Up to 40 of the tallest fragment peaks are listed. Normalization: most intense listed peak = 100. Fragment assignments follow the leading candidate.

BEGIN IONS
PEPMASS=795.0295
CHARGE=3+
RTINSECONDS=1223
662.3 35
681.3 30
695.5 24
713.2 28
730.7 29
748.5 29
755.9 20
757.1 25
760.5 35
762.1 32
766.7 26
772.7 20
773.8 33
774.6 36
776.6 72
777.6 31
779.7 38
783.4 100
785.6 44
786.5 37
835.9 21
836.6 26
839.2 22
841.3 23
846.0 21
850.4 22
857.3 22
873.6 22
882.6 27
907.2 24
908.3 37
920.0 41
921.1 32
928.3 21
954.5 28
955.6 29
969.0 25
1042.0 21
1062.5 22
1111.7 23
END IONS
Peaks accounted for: 662.3 = y12++, 760.5 = b7+, 762.1 = y14++, 774.6 = b14++, 779.7 = y7+, 836.6 = y8+, 920.0 = y17++, 1062.5 = b20++ or y10-H2O+
Interpretation: NTTNNTNTQAQDDEGDGYLALK (prob. 90%)
Chemical formula: C96H151N29O42
Calculated monoisotopic mass: 2382.0571 Da
Error: +4.0 ppm
Matched intensity: 21%
Measured neutral mass: 2382.067 Da
Stretches of unproven order: N1-N5, T6-N7, Q9-A10, Q11-E14, D16-K22

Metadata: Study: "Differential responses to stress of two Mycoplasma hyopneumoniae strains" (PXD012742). Species in the dataset: Mesomycoplasma hyopneumoniae J and Mesomycoplasma hyopneumoniae 7448. Experimental condition: strain: 7448; treatment: control (no stress). Proteolytic enzyme: trypsin. Instrument and fragmentation method: LTQ Orbitrap Elite, CID. Fragments were measured at unit resolution, so match them within 0.5 m/z.